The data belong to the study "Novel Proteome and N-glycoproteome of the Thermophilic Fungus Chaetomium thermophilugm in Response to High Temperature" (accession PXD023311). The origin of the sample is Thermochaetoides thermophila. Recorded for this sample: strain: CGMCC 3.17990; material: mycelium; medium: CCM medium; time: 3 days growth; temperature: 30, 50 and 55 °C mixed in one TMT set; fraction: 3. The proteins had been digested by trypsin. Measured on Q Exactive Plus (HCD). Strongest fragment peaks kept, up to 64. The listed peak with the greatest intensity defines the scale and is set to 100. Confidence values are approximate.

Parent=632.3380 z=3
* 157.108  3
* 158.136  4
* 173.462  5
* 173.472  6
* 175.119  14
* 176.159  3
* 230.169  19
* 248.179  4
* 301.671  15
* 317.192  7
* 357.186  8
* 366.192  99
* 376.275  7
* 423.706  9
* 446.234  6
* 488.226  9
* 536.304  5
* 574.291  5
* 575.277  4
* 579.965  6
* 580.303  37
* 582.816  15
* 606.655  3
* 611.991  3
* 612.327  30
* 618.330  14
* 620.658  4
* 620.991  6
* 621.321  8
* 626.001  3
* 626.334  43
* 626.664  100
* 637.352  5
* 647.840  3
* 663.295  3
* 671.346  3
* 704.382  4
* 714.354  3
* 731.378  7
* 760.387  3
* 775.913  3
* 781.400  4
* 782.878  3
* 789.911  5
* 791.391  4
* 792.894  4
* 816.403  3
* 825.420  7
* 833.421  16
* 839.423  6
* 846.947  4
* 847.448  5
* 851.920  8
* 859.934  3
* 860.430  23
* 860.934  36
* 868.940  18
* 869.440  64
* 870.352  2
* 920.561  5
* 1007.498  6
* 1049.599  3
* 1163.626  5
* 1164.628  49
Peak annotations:
m/z 626.664: precursor-NH3+++
m/z 366.192: y6++
m/z 1164.628: b5+
m/z 626.334: precursor-H2O+++
m/z 230.169: cleaved tag
m/z 582.816: b5++
m/z 301.671: y5++
m/z 175.119: y1+
m/z 488.226: y8++
m/z 423.706: y7++
m/z 357.186: y6-H2O++
m/z 731.378: y6+
m/z 317.192: y3+
m/z 825.420: b9++
m/z 446.234: y4+
m/z 920.561: b3+
m/z 789.911: b8++
m/z 781.400: b8-NH3++
m/z 714.354: y6-NH3+
m/z 1049.599: b4+
m/z 157.108: y1-H2O+
Proposed peptide: [TMT6plex]-FK[TMT6plex]E[Carbamidomethyl]EDEREAAR (prob. 70%)
Precursor neutral mass: 1893.992 Da